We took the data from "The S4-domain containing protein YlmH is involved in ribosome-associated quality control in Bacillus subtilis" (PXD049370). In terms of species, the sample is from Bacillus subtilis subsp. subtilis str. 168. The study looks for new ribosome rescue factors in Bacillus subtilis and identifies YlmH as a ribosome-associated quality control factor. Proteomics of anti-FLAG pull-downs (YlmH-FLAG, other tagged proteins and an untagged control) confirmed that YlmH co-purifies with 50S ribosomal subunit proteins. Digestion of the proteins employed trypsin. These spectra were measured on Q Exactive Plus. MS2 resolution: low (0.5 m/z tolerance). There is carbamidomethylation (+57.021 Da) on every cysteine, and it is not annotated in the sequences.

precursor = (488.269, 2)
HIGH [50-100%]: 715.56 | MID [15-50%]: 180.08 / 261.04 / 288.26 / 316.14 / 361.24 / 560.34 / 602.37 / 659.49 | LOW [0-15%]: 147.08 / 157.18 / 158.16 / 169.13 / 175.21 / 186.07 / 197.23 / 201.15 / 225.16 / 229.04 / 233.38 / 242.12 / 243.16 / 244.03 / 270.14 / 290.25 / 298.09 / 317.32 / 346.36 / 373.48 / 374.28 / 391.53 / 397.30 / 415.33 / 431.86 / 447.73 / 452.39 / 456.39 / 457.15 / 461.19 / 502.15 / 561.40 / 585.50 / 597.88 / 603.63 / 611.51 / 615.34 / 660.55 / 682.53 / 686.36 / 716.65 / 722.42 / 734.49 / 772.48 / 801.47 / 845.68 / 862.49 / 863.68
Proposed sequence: LM[Oxidation]LQIADR [very strong, 99%]
Molecular formula: C41H74N12O13S
Calculated monoisotopic mass: 974.5219 Da
Matched intensity: 50%
Bond coverage: 6 of 7
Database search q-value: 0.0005
From protein: Probable tRNA sulfurtransferase (thiI, O34595)
Protein positions: 267-274
Taxon: Bacillus subtilis
Observed mass: 974.523 Da
Stretches of unproven order: Q4-I5
Marked peaks:
* 175.21 = y1
* 290.25 = y2
* 361.24 = y3
* 602.37 = y5
* 715.56 = y6
* 862.49 = y7
* 431.86 = y7(2+)
* 261.04 = b2
* 374.28 = b3
* 615.34 = b5
* 801.47 = b7
* 157.18 = y1-H2O
* 456.39 = y4-H2O
* 243.16 = b2-H2O
* 346.36 = a3
* 716.65 = y6 M+1
* 863.68 = y7 M+1